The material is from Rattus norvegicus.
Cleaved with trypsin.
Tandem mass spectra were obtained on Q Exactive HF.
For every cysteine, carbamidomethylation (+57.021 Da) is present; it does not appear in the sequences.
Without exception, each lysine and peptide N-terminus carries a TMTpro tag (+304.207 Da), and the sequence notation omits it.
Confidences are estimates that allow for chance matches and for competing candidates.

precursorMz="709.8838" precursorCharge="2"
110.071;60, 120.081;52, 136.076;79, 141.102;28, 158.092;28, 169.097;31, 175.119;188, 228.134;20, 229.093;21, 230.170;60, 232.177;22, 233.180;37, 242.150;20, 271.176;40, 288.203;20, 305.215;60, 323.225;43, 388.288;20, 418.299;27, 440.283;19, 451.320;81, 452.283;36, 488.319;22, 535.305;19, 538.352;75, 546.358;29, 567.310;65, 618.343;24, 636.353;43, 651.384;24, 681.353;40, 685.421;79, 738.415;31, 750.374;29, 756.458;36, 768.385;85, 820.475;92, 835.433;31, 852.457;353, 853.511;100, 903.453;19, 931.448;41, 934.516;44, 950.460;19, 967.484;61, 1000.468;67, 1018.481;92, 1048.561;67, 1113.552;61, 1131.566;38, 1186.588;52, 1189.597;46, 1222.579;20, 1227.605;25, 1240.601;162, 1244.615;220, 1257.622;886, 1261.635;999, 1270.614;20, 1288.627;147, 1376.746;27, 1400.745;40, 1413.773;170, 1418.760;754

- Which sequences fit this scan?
  FDNSYSLLR (0.99)

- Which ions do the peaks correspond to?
  175.119 is y1; 288.203 is y2; 488.319 is y4; 651.384 is y5; 738.415 is y6; 852.457 is y7; 967.484 is y8; 452.283 is b1; 567.310 is b2; 681.353 is b3; 768.385 is b4; 931.448 is b5; 1018.481 is b6; 1131.566 is b7; 158.092 is y1-17; 271.176 is y2-17; 835.433 is y7-17; 950.460 is y8-17; 750.374 is b4-18; 1000.468 is b6-18; 1113.552 is b7-18; 903.453 is a5; 1418.760 is p; 120.081 is Imm-F; 136.076 is Imm-Y; 305.215 is cleaved tag

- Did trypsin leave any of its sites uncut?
  None were missed.

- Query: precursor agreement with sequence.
  The calculated m/z equals 709.8836; accordingly, the error equals +0.3 ppm.

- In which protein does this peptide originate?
  GOLD domain-containing protein (Tmed8, A0ABK0M1P8), residues 306 to 314.